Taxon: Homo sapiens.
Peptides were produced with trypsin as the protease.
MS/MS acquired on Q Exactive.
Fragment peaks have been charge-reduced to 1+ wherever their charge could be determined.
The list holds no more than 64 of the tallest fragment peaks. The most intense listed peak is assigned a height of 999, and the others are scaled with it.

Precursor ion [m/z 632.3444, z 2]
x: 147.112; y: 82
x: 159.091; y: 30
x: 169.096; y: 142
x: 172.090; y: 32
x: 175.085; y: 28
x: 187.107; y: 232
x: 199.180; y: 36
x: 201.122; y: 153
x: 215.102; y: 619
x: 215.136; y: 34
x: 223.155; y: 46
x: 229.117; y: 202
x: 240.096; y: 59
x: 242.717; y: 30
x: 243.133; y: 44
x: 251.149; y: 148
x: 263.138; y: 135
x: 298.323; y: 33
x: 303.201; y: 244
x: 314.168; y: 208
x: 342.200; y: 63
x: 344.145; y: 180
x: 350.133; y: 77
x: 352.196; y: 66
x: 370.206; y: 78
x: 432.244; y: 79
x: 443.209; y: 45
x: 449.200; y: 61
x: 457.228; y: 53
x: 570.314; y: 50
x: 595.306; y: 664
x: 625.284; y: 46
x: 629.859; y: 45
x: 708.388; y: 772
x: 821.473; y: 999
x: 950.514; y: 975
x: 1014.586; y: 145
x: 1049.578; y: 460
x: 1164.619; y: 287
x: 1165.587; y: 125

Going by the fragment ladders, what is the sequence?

Given a precursor m/z of 632.3444 and a charge of 2+, the neutral mass equals 1262.674 Da.

Reading the y ions from the C-terminus, with water plus a proton (19.018) as the start:
y1 147.112: +128.094 = K
y? 303.201: +156.089 = perhaps R, or G + V (order unknown)
y? 432.244: +129.043 = E
y? 595.306: +163.062 = Y
y? 708.388: +113.082 = L/I
y? 821.473: +113.085 = L/I
y? 950.514: +129.041 = E
y? 1049.578: +99.064 = V
y? 1164.619: +115.041 = D
Gap from the last y ion to MH+: 99.06 = V

Reading the b ions from the N-terminus, with a proton (1.007) as the start:
b2 215.102: +214.095 = perhaps D + V (order unknown)
b3 314.168: +99.066 = V
b4 443.209: +129.041 = E

These singly charged ions give only part of the sequence: VDVELLYE<156.089>K. Mass does not tell L from I, so L stands for either.

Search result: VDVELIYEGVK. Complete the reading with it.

- GV: calculated 156.090, observed 156.089
Its calculated mass is 1262.676 Da, and the precursor gives 1262.674.

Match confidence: very strong, 99%
Peaks accounted for: y1 at 147.11; a2 at 187.11; int. VE-CO at 201.12; b2 at 215.10; int. EL-CO at 215.14; int. VE at 229.12; int. EL at 243.13; y3 at 303.20; b3 at 314.17; int. VEL at 342.20; int. DVE at 344.15; int. YEG at 350.13; y4 at 432.24; b4 at 443.21; int. YEGV at 449.20; int. DVEL at 457.23; y5 at 595.31; y6 at 708.39; y7 at 821.47; y8 at 950.51; y9 at 1049.58; y10 at 1164.62